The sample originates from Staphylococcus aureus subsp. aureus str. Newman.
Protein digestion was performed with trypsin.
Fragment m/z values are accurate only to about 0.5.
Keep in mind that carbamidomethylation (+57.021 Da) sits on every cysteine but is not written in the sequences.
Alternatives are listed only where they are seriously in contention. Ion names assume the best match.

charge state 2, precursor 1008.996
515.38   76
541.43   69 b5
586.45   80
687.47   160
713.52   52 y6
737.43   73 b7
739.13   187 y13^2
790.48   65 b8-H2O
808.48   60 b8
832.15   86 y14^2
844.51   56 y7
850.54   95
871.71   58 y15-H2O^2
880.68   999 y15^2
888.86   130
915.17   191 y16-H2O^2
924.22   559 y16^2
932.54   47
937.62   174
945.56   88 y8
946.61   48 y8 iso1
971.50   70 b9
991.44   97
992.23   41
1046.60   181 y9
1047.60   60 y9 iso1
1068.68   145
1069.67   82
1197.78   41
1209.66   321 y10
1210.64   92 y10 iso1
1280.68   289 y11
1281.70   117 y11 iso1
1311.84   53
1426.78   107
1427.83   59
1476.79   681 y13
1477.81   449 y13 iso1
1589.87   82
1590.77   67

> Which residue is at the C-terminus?
Lysine (K).

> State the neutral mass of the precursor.
(m/z − 1.00728) × 2 = 2015.977 Da.

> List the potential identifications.
GLSPWPVAYTTMDDTNLK(+8)
Assignment confidence: almost certain
Other contenders: none in contention

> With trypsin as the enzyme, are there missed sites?
It has none.

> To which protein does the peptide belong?
Methionyl-tRNA formyltransferase (fmt, A6QGB6), residues 226 to 243.

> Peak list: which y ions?
y6, y7, y8, y9, y10, y11, y13, y14, y15 and y16.

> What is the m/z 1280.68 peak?
At m/z 1280.68: y11, corresponding to the last 11 residues (AYTTMDDTNLK), charge 1+.